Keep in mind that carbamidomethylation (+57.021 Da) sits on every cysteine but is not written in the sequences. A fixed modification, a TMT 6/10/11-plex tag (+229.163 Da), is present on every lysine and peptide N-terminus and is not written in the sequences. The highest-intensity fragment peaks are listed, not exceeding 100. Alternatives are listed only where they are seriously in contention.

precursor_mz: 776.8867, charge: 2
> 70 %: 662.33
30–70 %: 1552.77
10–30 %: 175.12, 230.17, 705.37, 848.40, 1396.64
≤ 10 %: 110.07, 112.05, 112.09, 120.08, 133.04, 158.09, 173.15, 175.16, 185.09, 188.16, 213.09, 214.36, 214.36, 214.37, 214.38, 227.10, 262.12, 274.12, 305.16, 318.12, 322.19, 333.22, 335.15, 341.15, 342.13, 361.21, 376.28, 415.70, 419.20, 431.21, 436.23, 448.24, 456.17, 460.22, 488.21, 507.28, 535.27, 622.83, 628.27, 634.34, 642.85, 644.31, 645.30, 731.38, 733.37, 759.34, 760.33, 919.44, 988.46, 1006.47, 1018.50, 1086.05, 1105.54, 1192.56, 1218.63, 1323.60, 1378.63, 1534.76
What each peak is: y1 +R at 175.12 | y2 +C at 335.15 | y5 +SVI at 634.34 | y6 +A at 705.37 | y9 +PTD at 1018.50 | y11 +SS at 1192.56 | b1 +M at 361.21 | b2 +S at 448.24 | b3 +S at 535.27 | b5 +PT at 733.37 | b6 +D at 848.40 | b7 +A at 919.44 | b8 +S at 1006.47 | b9 +V at 1105.54 | b10 +I at 1218.63 | y1-NH3 at 158.09 | y2-NH3 at 318.12 | y3-NH3 at 431.21 | b8-H2O at 988.46 | a1 at 333.22 | a3 at 507.28 | precursor at 1552.77 | int(SVIC) at 460.22 | immonium R-NH3 at 112.09 | immonium C(cam) at 133.04 | intact tag at 230.17
Candidates, best first:
1. MSSPTDASVICR [99%]
Modifications: only the fixed ones
Mass error: +0.0 ppm
Bond coverage: 10 of 11
From protein: Sushi domain-containing protein 2 (SUSD2, Q9UGT4)
Residues: 85-96
Protein's organism: Homo sapiens
Order not fixed by the main ion series: P4-T5

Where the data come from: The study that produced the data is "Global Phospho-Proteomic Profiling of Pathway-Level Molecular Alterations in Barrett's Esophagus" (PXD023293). The sample originates from Homo sapiens. Sample details: material: esophageal biopsy; multiplexed: Barrett's esophagus, paired adjacent normal and non-Barrett's control biopsies. For digestion, trypsin was used. For these measurements the instrument was Q Exactive HF-X. Charge deconvolution was applied to those fragments whose charge was readable.